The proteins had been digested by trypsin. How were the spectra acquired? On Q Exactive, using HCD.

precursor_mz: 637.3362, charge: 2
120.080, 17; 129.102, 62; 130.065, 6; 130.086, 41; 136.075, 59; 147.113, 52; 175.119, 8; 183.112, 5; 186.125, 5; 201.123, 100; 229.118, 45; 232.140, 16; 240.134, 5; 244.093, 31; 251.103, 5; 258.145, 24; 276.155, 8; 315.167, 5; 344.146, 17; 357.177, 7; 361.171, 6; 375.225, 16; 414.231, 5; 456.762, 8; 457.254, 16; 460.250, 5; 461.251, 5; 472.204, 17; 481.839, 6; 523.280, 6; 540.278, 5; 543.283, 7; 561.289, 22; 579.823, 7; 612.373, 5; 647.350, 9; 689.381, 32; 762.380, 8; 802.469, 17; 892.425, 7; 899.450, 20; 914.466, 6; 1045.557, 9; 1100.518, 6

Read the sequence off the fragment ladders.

The precursor ion (m/z 637.3362, charge 2+) has a neutral mass of 1272.658 Da.

y series, read from the C-terminus, starting from water plus a proton (19.018):
y1 147.113: +128.095 = K
y2 276.155: +129.042 = E
y3 375.225: +99.070 = V
y 561.289: +186.064 = a gap that fits W, or A + D, or E + G (order open)
y 689.381: +128.092 = K
y 802.469: +113.088 = L/I
y 1045.557: +243.088 = a gap that fits D + Q, or E + N, or G + W (order open)
MH+ - last y ion: 228.11 = a gap that fits D + L/I, or E + V, or M + P (order open)

We read the b series from the N-terminus, starting from a proton (1.007):
b2 229.118: +228.111 = a gap that fits D + L/I, or E + V, or M + P (order open)
b3 344.146: +115.028 = D
b4 472.204: +128.058 = Q
b 899.450: +427.246 = an unread stretch
From the end of the b ladder to the whole peptide (MH+, less water): 356.20 = an unread stretch

These steps get as far as {228.111}DQLK{186.064}VEK, leaving the gaps open. I and L are not distinguished.

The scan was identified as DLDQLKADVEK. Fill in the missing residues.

228.111 Da is DL, whose residues add up to 228.111.
186.064 Da is AD, whose residues add up to 186.064.
Its calculated mass is 1272.656 Da, and the precursor gives 1272.658.

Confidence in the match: 99%
Peak labels: y1-H2O 129.102, y1-NH3 130.086, y1 147.113, a2 201.123, b2 229.118, internal DQ 244.093, y2-H2O 258.145, y2 276.155, internal KAD 315.167, b3 344.146, internal LDQ 357.177, y3 375.225, y8-H2O²⁺ 456.762, y8-NH3²⁺ 457.254, b4 472.204, y9²⁺ 523.280, y5-H2O 543.283, y5 561.289, y10²⁺ 579.823, y6 689.381, y7 802.469, b8 899.450, y9 1045.557